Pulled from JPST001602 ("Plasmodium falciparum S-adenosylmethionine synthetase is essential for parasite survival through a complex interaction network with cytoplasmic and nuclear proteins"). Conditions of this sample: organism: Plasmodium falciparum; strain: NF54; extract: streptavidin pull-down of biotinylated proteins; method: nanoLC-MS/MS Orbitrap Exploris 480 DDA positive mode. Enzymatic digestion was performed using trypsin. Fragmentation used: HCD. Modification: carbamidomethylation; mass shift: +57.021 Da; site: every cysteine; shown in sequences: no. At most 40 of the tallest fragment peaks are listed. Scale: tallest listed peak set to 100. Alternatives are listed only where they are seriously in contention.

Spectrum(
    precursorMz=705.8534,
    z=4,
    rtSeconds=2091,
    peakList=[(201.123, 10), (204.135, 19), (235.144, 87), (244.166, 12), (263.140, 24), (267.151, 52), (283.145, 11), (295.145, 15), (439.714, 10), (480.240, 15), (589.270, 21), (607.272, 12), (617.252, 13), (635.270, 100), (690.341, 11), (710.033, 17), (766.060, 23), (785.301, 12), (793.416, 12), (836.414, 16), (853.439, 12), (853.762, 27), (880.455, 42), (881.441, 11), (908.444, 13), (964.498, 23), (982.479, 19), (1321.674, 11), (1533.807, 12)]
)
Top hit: VYFDPAHESGAINVNEIKENIFEGK
Match probability: 90%
Other possibilities: none
Calculated monoisotopic mass: 2819.3766 Da
Precursor error: +2.8 ppm
Share of listed intensity explained: 39%
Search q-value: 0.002
Observed mass: 2819.384 Da
Fragment assignments:
y2: 204.135
a2: 235.144
b2: 263.140
y4: 480.240
y6-NH3: 690.341
y19 3+: 710.033
y21 3+: 766.060
y7: 836.414
y23 3+: 853.439
y8: 964.498
y13: 1533.807